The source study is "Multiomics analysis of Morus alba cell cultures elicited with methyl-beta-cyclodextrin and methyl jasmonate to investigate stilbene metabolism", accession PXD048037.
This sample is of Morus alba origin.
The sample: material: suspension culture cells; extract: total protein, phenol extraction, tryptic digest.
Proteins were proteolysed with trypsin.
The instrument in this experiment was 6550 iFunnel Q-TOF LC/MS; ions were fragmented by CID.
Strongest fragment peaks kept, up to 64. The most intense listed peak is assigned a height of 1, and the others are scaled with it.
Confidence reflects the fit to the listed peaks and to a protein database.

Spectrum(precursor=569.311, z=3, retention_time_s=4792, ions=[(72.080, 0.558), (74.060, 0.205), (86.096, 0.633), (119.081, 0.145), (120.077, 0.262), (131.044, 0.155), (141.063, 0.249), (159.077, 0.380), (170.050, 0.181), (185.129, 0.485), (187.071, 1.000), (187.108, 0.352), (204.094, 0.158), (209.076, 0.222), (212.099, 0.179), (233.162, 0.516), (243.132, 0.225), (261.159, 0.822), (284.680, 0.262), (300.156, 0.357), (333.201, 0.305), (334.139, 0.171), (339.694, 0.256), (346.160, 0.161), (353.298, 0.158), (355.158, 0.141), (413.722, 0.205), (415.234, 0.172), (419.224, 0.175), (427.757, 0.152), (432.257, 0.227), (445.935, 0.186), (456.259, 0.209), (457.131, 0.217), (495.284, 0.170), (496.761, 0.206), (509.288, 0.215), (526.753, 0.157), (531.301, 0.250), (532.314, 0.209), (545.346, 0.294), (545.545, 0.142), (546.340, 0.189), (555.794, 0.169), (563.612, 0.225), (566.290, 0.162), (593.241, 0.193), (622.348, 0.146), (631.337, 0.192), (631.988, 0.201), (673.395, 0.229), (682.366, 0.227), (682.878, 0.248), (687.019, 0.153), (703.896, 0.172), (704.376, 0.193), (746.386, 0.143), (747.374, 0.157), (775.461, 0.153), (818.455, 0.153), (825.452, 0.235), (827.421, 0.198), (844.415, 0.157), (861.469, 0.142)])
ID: GELFLADVSTQLKNK[Carbamyl], 45%; or GELFLADVSTQLK[Carbamyl]NK, 45%
The fragments leave the site open.
Source protein: Mitochondrial outer membrane protein porin of 36 kDa (L484_021090, W9R9M3)
Neutral mass: 1704.911 Da
What each peak is, assuming the first: 72.080 imm. V | 74.060 imm. T | 86.096 imm. L/I | 159.077 a2 | 187.071 b2 | 300.156 b3 | 415.234 y3-NH3 | 432.257 y3 | 545.346 y4 | 631.337 b6 | 673.395 y5 | 703.896 y12++ | 746.386 b7 | 827.421 b8-H2O | 861.469 y7